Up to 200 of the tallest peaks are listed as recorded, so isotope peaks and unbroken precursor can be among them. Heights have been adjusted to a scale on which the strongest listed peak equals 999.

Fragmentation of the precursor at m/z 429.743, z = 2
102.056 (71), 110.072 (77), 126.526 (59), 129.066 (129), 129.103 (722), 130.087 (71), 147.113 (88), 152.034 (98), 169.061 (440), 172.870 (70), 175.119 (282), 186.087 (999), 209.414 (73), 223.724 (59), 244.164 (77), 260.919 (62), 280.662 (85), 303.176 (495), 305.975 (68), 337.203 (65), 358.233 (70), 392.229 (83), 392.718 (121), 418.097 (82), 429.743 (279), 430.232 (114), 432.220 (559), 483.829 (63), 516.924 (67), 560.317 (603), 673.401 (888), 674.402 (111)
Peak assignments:
| m/z | ion |
|---|---|
| 175.119 | y1 +R |
| 303.176 | y2 +Q |
| 432.220 | y3 +E |
| 560.317 | y4 +K |
| 280.662 | y4²⁺ |
| 673.401 | y5 +L |
| 337.203 | y5²⁺ |
| 186.087 | b2 +GQ |
| 392.229 | y6-H2O²⁺ |
| 392.718 | y6-NH3²⁺ |
| 169.061 | b2-NH3 |
| 429.743 | parent²⁺ |
| 102.056 | immonium E |
| 674.402 | y5 13C |
Possible sequences:
* GQLKEQR	very high
Mods: none | Bonds covered: 5 of 6 | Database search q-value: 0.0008 | Organism: Homo sapiens | Observed mass: 857.471 Da | Order taken from the database: G1-Q2

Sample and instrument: Biological source: Homo sapiens. Sample conditions: run type: fraction series; material: kidney cortex biopsy, pooled; fraction: gel slice 06. The protease here was trypsin. Spectra from Q Exactive HF.